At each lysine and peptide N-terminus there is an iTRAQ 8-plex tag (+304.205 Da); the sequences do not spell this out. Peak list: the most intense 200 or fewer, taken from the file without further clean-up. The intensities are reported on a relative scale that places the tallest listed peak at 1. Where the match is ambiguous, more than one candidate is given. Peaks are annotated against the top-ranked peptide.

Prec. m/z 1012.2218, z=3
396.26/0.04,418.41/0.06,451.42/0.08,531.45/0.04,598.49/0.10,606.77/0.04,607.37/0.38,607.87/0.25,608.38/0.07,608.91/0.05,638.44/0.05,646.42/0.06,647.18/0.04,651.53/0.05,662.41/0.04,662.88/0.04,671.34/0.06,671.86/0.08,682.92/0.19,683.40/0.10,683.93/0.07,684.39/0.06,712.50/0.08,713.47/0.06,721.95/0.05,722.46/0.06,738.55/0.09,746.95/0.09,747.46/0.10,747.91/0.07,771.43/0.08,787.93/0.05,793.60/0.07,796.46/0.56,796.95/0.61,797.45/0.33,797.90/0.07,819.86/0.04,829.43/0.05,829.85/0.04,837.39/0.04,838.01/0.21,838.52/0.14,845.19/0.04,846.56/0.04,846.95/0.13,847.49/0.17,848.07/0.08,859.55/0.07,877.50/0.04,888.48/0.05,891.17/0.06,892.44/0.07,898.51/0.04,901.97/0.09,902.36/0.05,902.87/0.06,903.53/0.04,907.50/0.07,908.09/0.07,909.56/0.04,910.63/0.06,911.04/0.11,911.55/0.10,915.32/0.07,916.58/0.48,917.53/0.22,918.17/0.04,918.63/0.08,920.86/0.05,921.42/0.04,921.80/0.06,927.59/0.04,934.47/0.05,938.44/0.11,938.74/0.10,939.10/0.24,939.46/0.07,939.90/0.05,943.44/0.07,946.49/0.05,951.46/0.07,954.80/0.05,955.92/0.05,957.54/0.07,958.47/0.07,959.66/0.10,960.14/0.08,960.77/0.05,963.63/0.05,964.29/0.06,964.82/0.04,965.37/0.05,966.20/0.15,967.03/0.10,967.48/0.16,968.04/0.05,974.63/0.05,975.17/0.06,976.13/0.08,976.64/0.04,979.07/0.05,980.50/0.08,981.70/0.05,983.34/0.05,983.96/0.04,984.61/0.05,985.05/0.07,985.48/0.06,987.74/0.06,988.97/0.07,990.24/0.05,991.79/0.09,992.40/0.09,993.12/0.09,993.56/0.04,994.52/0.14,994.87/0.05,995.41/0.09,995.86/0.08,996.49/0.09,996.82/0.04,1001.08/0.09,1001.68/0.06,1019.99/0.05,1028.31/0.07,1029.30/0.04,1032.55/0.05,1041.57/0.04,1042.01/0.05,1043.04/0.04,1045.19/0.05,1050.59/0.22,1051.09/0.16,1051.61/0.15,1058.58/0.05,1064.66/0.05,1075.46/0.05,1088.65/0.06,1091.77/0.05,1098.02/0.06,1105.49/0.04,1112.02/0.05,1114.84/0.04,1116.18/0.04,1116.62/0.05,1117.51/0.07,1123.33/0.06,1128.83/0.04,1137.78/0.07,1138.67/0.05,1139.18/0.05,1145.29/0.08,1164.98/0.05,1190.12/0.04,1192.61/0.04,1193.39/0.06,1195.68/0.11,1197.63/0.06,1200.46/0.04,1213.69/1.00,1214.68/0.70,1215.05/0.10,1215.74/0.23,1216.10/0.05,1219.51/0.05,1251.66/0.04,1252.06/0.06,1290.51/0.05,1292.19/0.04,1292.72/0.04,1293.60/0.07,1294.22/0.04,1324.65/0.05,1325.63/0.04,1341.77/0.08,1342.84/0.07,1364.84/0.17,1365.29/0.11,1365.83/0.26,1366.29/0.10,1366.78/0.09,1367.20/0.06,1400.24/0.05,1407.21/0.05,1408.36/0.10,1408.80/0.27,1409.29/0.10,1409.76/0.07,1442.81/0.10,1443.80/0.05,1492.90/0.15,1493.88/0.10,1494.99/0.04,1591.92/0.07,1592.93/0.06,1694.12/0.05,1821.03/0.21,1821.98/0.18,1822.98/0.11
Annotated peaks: 451.42 y1+ +K, 598.49 y2+ +F, 712.50 y3+ +N, 859.55 y4+ +M[Oxidation], 916.58 y5+ +G, 1116.62 y7+ +TV, 1213.69 y8+ +P, 607.37 y8++, 1341.77 y9+ +Q, 1442.81 y10+ +T, 771.43 y11++ +V, 418.41 b1+ +L, 531.45 b2+ +L, 646.42 b3+ +D, 793.60 b4+ +F, 1050.59 b7+ +GSL, 1137.78 b8+ +S, 1251.66 b9+ +N, 1364.84 b10+ +L, 1492.90 b11+ +Q, 746.95 b11++, 1591.92 b12+ +V, 796.46 b12++, 846.95 b13++ +T, 1821.03 b14+ +Q, 911.04 b14++, 959.66 b15++ +P, 1195.68 y8-H2O+, 838.01 b13-H2O++, 1001.08 b16-H2O++, 917.53 y5+ 13C, 1138.67 b8+ 13C, 1214.68 y8+ 13C, 1342.84 y9+ 13C, 1443.80 y10+ 13C, 1493.88 b11+ 13C, 1592.93 b12+ 13C, 1821.98 b14+ 13C
Possible peptides:
* LLDFGSLSNLQVTQPTVGM[Oxidation]NFK at M+1 (75%)
* LLDFGSLSNLQVTQ[Deamidated]PTVGM[Oxidation]NFK (10%)

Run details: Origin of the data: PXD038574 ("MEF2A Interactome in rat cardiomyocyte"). The sample derives from Rattus norvegicus. The sample: strain: Sprague Dawley; material: primary neonatal cardiomyocytes; treatment: anti-Flag immunoprecipitation; medium: DMEM/F12 with 10% fetal bovine serum; mixed conditions: 3 Flag-MEF2A transfected and 3 non-transfected control IPs. The proteins were cleaved with trypsin. Spectra were acquired by CID fragmentation; the instrument was Orbitrap Fusion. Expect fragment mass errors of up to 0.5 m/z.